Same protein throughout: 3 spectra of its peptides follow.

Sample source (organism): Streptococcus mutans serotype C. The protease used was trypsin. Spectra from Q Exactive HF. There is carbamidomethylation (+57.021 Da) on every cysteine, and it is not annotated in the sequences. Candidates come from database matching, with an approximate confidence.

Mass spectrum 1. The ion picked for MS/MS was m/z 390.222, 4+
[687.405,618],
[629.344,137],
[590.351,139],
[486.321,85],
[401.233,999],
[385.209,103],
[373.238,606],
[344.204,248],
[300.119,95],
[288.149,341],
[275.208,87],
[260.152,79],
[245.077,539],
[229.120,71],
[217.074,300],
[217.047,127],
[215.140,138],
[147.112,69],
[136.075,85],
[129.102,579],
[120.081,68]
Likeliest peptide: RMIIDEIPDSLKK (near certain)
What each peak is:
ion	m/z
b(3)	401.233
y(6)	687.405
a(3)	373.238
y(1)-18	129.102
int DE	245.077
b(2)	288.149
y(6)^2	344.204
y(5)	590.351
b(5)	629.344
int PDS	300.119
y(2)	275.208
a(2)	260.152
int ID	229.120
y(1)	147.112

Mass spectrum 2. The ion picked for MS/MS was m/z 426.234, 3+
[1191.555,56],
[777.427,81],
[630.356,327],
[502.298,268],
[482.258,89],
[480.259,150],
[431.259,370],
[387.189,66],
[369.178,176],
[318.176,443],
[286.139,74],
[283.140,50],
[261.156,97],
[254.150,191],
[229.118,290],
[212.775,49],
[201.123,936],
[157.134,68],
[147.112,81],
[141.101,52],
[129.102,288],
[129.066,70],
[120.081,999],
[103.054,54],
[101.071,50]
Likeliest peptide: DLGTIFGAALGNK (near certain)
What each peak is:
ion	m/z
immonium F	120.081
a(2)	201.123
y(3)	318.176
y(4)	431.259
y(7)	630.356
b(2)	229.118
y(1)-18	129.102
y(5)	502.298
b(4)-18	369.178
y(2)	261.156
b(5)-18	482.258
y(1)	147.112
y(8)	777.427
b(3)	286.139
int GA	129.066
b(4)	387.189
int GA-28	101.071

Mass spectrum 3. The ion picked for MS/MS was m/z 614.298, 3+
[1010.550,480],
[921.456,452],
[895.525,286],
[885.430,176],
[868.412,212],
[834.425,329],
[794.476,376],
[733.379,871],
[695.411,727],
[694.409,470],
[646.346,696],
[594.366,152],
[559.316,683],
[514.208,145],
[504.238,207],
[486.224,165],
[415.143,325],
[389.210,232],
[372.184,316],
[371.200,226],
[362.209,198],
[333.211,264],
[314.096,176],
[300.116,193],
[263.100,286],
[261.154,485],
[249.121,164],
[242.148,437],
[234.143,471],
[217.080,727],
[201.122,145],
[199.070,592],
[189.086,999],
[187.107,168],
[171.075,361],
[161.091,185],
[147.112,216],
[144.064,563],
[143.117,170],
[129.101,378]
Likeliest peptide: AGIFDVTSESTSSGLQNK (very likely)
What each peak is:
ion	m/z
y(7)	733.379
y(6)	646.346
y(5)	559.316
y(2)	261.154
y(9)	921.456
b(3)	242.148
y(1)-18	129.101
y(8)	834.425
y(3)-17	372.184
y(3)	389.210
y(3)-18	371.200
y(1)	147.112
b(5)	504.238
y(17)^2	885.430

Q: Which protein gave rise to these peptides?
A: NCS2 family permease (IGS65_005830, A0AAX1K1M6).

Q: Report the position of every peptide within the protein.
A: RMIIDEIPDSLKK (120-132), DLGTIFGAALGNK (251-263), AGIFDVTSESTSSGLQNK (304-321).

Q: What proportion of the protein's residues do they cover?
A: 44 of 476 residues; coverage 9%.